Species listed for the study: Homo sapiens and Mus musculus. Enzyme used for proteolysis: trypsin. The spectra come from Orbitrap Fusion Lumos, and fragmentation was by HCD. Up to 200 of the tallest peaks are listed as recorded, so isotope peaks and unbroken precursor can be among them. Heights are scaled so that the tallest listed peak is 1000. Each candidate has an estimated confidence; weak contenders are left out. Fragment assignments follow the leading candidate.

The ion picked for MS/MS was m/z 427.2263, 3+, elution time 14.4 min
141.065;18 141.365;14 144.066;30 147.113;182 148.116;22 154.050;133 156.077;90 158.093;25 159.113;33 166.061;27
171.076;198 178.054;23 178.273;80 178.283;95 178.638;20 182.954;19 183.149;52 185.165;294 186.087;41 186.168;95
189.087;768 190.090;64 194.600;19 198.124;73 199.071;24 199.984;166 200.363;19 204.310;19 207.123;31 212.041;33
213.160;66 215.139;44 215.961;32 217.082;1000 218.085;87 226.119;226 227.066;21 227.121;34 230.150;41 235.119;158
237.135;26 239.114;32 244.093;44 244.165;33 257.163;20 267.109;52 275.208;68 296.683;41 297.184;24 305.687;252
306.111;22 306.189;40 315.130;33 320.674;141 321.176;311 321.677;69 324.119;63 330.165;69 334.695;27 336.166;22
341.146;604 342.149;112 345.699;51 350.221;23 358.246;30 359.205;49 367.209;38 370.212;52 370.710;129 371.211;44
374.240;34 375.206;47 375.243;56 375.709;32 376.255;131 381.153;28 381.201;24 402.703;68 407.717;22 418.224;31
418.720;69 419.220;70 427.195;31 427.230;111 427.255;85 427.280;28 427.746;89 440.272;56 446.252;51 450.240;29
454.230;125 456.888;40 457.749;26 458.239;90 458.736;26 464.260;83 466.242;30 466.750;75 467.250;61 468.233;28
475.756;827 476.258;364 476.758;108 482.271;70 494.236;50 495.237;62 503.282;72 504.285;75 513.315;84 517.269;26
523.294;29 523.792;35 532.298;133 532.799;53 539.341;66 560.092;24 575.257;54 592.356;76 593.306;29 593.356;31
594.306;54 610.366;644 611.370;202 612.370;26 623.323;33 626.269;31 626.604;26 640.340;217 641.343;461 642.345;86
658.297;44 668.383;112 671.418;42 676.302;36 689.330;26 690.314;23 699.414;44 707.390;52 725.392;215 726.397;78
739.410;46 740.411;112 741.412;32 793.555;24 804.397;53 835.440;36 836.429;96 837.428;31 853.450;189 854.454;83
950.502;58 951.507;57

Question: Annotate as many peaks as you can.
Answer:
y1: 147.113
y2: 275.208
y3: 376.255
y4: 513.315
y4^2: 257.163
y5: 610.366
y5^2: 305.687
y6: 725.392
y7: 853.450
y8: 950.502
y8^2: 475.756
y9^2: 532.298
b2: 217.082
b3: 330.165
y3-H2O: 358.246
y5-H2O: 592.356
y5-H2O^2: 296.683
y6-H2O: 707.390
y7-H2O: 835.440
y7-NH3: 836.429
y7-H2O^2: 418.224
y7-NH3^2: 418.720
y8-H2O^2: 466.750
y9-H2O^2: 523.294
b2-H2O: 199.071
a2: 189.087
int PQ-CO: 198.124
int PH-CO: 207.123
int PQ: 226.119
int TK: 230.150
int PH: 235.119
int HT: 239.114
int QD: 244.093
int PHT: 336.166
int PQD: 341.146
int HTK: 367.209
int LPQD: 454.230
int PHTK: 464.260
int PQDPH: 575.257
int PQDPHT: 676.302
y1+i: 148.116
a2+i: 190.090
b2+i: 218.085
int PQ+i: 227.121
y5-H2O^2+i: 297.184
y5^2+i: 306.189
int PQD+i: 342.149
y7-NH3^2+i: 419.220
y8-H2O^2+i: 467.250
y8^2+i: 476.258
y8^2+2i: 476.758
y9-H2O^2+i: 523.792
y9^2+i: 532.799
y5-H2O+i: 593.356
y5+i: 611.370
y5+2i: 612.370
y6+i: 726.397
y7-NH3+i: 837.428
y7+i: 854.454
y8+i: 951.507

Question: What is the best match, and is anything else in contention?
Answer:
  SELPQDPHTKK (prob. 0.99)

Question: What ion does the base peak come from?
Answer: m/z 217.082 is identified as b2, representing the first 2 residues (SE), charge 1+.